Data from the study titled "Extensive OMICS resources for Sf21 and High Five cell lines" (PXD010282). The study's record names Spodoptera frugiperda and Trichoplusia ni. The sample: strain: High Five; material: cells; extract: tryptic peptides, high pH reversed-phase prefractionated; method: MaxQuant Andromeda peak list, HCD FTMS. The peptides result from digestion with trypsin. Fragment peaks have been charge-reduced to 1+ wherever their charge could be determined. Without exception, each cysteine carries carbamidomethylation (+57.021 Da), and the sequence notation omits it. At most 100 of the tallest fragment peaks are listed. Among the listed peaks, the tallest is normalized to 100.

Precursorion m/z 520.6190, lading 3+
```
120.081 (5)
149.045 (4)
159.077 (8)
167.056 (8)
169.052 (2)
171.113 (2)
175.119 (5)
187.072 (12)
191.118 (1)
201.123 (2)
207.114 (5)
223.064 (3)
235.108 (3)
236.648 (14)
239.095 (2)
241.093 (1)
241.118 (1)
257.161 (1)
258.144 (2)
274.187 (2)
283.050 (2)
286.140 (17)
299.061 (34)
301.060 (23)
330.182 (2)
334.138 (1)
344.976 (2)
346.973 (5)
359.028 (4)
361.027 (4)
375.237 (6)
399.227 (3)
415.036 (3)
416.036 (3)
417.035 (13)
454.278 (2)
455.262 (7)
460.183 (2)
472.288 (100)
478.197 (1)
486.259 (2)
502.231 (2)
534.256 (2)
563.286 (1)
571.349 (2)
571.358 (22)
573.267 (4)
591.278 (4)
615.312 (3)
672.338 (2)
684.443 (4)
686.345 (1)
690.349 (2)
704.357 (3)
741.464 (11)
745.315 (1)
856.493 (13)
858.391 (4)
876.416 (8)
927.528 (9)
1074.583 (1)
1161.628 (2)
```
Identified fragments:
y1 +R: 175.119
y2 +V: 274.187
y3 +T: 375.237
y4 +P: 472.288
y4++: 236.648
y5 +V: 571.358
y6 +L: 684.443
y7 +G: 741.464
y8 +D: 856.493
y9 +A: 927.528
y11 +SF: 1161.628
b2 +DA: 187.072
b3 +V: 286.140
b4 +L: 399.227
b5 +S: 486.259
b7 +FA: 704.357
b9 +DG: 876.416
y2-NH3: 257.161
y4-H2O: 454.278
y4-NH3: 455.262
b6-H2O: 615.312
b7-H2O: 686.345
a2: 159.077
a3: 258.144
AV internal: 171.113
LS internal: 201.123
SF-CO internal: 207.114
SF internal: 235.108
FAD internal: 334.138
imm. F: 120.081
Suggested sequence: DAVLSFADGLVPTVR (0.99)
PTMs: none
Molecular formula: C70H114N18O22
Precursor mass error: -0.2 ppm
Bond coverage: 13 of 14
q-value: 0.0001
Measured neutral mass: 1558.835 Da
Residues whose order the peaks leave open: D1-A2